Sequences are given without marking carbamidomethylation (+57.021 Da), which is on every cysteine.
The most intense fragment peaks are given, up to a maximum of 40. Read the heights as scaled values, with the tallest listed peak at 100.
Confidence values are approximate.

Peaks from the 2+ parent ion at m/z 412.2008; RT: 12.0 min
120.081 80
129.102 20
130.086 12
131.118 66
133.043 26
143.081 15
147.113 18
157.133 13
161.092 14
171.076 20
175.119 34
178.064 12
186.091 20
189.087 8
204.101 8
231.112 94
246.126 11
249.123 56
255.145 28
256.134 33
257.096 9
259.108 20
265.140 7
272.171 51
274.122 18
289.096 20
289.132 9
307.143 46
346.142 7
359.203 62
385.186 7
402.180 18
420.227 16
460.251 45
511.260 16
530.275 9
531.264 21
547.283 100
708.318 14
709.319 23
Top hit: EFSTSPR (99%)
Chemical formula: C35H54N10O13; Calculated mass: 822.3872 Da; Precursor mass error: -0.2 ppm; Bond coverage: 5 of 6; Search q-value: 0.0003; Protein match: Complement C5 isoform X1 (c5, A0A1S3PRG9); Residues: 1136-1142; Protein's organism: Salmo salar; Measured neutral mass: 822.387 Da; Order taken from the database: E1-F2
Peak labels: 175.12 y(1); 272.17 y(2); 359.20 y(3); 460.25 y(4); 547.28 y(5); 255.15 y(2)-NH3; 265.14 y(5)-H2O++; 259.11 b(2)-H2O; 346.14 b(3)-H2O; 249.12 a(2); 161.09 int. ST-CO; 171.08 int. ST-H2O; 189.09 int. ST; 120.08 Imm-F

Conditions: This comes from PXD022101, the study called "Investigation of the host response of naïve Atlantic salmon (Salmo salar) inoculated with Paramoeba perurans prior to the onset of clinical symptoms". Organism(s): Salmo salar. The sample: material: blood serum. Digestion protease: trypsin. The instrument was Q Exactive, and the fragmentation method was HCD.